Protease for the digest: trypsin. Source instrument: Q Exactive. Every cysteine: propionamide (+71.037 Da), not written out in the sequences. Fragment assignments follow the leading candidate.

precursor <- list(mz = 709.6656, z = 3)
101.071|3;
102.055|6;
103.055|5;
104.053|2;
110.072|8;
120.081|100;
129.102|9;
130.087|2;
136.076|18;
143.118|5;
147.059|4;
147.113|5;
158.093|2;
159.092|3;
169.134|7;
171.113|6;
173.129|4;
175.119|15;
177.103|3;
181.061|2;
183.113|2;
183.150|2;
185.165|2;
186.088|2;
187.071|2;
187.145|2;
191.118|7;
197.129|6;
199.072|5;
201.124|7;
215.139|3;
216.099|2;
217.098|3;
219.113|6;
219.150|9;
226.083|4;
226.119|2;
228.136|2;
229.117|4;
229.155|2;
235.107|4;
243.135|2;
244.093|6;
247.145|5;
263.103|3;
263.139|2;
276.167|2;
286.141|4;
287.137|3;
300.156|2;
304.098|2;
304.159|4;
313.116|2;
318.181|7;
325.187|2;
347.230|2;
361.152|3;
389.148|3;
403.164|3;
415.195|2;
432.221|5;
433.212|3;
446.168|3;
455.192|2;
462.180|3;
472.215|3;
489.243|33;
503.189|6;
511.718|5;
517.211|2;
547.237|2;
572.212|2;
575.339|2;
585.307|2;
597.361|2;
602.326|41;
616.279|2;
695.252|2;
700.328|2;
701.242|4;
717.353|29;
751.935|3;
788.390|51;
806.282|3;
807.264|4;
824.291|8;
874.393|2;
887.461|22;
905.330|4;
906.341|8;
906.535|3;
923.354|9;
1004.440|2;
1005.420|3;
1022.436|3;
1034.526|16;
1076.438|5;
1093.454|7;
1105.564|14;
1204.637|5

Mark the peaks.
175.12  y1
304.16  y2
432.22  y3
489.24  y4
602.33  y5
717.35  y6
788.39  y7
887.46  y8
1034.53  y9
1105.56  y10
1204.64  y11
244.09  b2
695.25  b6
824.29  b7
923.35  b8
1022.44  b9
1093.45  b10
158.09  y1-NH3
287.14  y2-NH3
415.20  y3-NH3
472.22  y4-NH3
700.33  y6-NH3
226.08  b2-H2O
389.15  b3-H2O
446.17  b4-H2O
503.19  b5-H2O
806.28  b7-H2O
807.26  b7-NH3
1076.44  b10-NH3
102.06  a1
216.10  a2
143.12  internal VA-CO
171.11  internal VA
186.09  internal GQ
187.07  internal AD
191.12  internal AF-CO
201.12  internal EV-CO
219.11  internal AF
219.15  internal FV-CO
229.12  internal EV
247.15  internal FV
286.14  internal VAD
300.16  internal ADI
304.10  internal CE
318.18  internal VAF
403.16  internal CEV
433.21  internal FVAD
101.07  Q immonium
120.08  F immonium
136.08  Y immonium

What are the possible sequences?
ENYGGCEVVAFVADIGQER (near certain)

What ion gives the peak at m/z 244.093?
Assignment for m/z 244.093: b2, i.e. the first 2 residues (EN), charge 1+.

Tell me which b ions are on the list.
b2, b6, b7, b8, b9 and b10.